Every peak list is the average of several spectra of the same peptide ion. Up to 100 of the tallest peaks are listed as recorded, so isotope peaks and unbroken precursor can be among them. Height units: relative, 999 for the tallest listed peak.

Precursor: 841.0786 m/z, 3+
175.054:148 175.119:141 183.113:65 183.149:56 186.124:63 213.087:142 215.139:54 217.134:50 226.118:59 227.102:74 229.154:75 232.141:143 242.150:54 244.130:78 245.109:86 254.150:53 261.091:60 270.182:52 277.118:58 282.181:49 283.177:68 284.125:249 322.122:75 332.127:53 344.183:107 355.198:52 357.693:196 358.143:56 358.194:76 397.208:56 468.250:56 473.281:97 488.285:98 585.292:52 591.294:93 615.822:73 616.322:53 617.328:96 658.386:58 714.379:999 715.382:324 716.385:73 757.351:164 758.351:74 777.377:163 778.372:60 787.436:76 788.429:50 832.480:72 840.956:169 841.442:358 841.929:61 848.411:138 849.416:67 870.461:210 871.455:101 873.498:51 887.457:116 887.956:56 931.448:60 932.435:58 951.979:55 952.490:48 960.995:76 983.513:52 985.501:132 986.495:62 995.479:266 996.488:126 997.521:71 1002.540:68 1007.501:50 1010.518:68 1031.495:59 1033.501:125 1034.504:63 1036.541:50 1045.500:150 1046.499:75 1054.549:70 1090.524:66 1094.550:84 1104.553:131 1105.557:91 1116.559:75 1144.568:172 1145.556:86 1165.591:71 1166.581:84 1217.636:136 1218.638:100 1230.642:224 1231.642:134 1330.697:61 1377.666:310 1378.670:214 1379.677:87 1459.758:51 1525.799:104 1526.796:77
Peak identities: 1377.666 y12 | 995.479 y8 | 284.125 internal PDA | 1378.670 y12 isotope | 1144.568 b11 | 777.377 y6 | 1045.500 b10 | 232.141 y2 | 175.119 y1 | 848.411 y7 | 996.488 y8 isotope | 591.294 y5 | 1379.677 y12 2nd isotope | 1145.556 b21++ | 1166.581 y10 isotope | 1094.550 y9 | 1116.559 a11 | 1046.499 b10 isotope | 1165.591 y10 | 849.416 y7 isotope | 261.091 b2 | 778.372 y6 isotope | 931.448 b9 | 1031.495 b19++ | 332.127 b3
Proposed sequence: MEAIKGSDVNVPDAVFAWMLDGR - 99%
Species: Escherichia coli; Residues whose order the peaks leave open: M1-E2, I4-V9, P12-D13, L20-D21

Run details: Sample origin: Escherichia coli. Fragmented by HCD.